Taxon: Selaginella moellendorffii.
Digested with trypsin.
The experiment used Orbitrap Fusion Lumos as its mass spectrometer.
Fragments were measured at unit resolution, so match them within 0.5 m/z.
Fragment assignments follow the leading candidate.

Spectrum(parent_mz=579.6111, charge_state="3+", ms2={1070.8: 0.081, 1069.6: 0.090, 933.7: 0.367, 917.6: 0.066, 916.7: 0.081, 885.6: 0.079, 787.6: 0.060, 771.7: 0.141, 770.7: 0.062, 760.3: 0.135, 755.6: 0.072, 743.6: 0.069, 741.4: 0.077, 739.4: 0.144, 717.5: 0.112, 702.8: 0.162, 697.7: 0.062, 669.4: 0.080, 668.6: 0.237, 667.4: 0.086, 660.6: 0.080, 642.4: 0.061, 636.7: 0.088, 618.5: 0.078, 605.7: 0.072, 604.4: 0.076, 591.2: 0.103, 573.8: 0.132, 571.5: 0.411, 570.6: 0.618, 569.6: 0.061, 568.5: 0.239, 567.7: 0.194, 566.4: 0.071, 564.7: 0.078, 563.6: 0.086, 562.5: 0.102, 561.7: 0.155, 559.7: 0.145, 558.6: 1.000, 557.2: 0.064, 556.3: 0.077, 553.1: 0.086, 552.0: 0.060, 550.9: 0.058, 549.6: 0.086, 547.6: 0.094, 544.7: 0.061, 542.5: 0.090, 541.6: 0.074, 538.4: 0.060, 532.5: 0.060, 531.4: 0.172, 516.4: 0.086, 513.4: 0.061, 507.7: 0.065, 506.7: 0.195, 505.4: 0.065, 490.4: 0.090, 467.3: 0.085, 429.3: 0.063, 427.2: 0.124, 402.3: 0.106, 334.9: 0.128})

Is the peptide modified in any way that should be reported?
Yes. On the peptide: oxidation on M2.

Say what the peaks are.
ion	m/z
y4+	402.3
y5+	531.4
y6++	334.9
y7+	739.4
y8++	427.2
y12++	702.8
y13++	760.3
b5+	570.6
b7+	885.6
b9+	1069.6
y5-H2O+	513.4
y6+ or b11++	668.6
prec-H2O+++	573.8
y5+ isotope	532.5

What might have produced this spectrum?
AM(+15.99)DHVWELAHEIGGR (99%)